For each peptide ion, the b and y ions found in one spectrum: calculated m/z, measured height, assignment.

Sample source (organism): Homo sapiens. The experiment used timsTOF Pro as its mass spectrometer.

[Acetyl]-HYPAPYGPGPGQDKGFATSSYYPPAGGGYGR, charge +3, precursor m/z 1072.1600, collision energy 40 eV
[942.44,62] = b18^2
[1029.47,50] = b20^2
[1068.49,50] = y21^2
[1145.53,71] = y23^2
[1194.06,100] = y24^2
[1331.60,54] = y13
[1388.14,87] = y28^2

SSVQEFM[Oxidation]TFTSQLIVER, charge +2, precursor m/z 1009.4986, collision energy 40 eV
[403.23,30] = y3
[531.24,100] = b5
[629.40,51] = y5
[757.46,75] = y6
[825.34,60] = b7
[844.49,79] = y7
[945.54,43] = y8
[1073.46,26] = b9
[1193.65,70] = y10

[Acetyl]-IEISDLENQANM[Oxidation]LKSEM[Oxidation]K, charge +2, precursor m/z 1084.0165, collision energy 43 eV
[485.26,31] = b4
[638.32,25] = y5
[1012.48,30] = y8
[1083.52,100] = y9
[1084.52,25] = b9
[1211.58,52] = y10